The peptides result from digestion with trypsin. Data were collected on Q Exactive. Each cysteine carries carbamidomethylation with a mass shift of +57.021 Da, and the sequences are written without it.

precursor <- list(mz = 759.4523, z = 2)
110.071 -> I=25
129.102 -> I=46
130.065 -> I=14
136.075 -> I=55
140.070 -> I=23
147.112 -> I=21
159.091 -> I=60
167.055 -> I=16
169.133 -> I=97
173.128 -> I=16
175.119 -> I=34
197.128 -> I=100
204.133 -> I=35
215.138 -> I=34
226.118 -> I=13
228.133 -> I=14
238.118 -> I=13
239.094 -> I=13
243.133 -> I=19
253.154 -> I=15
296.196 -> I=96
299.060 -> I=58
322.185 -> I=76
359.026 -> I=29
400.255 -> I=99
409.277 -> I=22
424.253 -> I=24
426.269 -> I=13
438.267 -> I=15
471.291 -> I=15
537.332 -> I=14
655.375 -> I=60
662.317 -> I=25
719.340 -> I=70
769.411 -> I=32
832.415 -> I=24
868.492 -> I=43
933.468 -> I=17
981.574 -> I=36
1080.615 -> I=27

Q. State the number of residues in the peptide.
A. Length: 16 residues.

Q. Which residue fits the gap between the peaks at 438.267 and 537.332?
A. The distance between the peaks is 99.065, which fits the residue mass of valine (V), 99.068.

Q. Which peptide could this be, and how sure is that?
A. AGLPVVIVNPSAPVGK 99%

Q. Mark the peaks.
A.
m/z 129.10: y1-H2O+
m/z 147.11: y1+
m/z 204.13: y2+
m/z 296.20: internal-PVV
m/z 400.26: y4+
m/z 409.28: internal-LPVV
m/z 424.25: internal-IVNP
m/z 426.27: internal-VIVN
m/z 438.27: b5+
m/z 471.29: y5+
m/z 537.33: b6+
m/z 655.38: y7+
m/z 769.41: y8+
m/z 868.49: y9+
m/z 981.57: y10+

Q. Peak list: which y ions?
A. y1, y2, y4, y5, y7, y8, y9 and y10.

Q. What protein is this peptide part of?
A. Putative dihydroflavonol-4-reductase (dfrA, A0A0K2G7R6), residues 158 to 173.

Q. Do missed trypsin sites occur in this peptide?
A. No missed cleavages.

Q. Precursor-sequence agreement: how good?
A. m/z (calc) = 759.4561; error = -5.0 ppm.